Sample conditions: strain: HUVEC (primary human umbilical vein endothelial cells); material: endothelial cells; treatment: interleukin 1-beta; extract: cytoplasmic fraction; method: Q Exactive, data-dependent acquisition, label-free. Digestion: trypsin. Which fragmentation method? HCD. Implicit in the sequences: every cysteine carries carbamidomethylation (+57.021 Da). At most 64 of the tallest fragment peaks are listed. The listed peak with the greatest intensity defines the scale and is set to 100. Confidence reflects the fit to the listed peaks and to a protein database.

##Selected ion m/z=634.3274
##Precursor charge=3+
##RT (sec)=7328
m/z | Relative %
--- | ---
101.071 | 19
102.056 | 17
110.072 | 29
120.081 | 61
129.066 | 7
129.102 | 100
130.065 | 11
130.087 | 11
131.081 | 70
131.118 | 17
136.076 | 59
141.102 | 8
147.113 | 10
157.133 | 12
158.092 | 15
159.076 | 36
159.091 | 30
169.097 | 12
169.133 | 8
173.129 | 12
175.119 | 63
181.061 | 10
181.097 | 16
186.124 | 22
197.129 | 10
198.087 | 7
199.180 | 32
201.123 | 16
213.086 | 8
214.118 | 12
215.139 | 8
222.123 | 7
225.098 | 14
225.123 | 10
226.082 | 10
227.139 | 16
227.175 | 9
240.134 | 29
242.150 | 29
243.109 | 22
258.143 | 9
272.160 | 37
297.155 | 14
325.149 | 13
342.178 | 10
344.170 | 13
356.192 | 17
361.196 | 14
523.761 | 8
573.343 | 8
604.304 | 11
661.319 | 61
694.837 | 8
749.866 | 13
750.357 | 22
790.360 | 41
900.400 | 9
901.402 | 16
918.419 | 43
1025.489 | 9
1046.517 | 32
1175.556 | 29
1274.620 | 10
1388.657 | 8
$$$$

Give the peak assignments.
175.12 y1 +R; 361.20 y2 +W; 604.30 y4 +GW; 661.32 y5 +G; 790.36 y6 +E; 918.42 y7 +Q; 1046.52 y8 +K; 523.76 y8^2; 1175.56 y9 +E; 1274.62 y10 +V; 1388.66 y11 +N; 694.84 y11^2; 159.08 b2 +SA; 272.16 b3 +I; 158.09 y1-17; 344.17 y2-17; 900.40 y7-18; 749.87 y12-18^2; 750.36 y12-17^2; 131.08 a2; 186.12 int. NV-28; 199.18 int. II-28; 214.12 int. NV; 227.18 int. II; 240.13 int. EK-18; 242.15 int. IQ; 243.11 int. QN; 258.14 int. EK; 342.18 int. QNV; 356.19 int. IQN; 101.07 immonium Q; 102.06 immonium E; 159.09 immonium W

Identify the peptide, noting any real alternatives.
SAIIQNVEKQEGGWWR (confident, 99%)

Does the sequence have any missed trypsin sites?
Missed cleavages: 1; C-terminal to K9.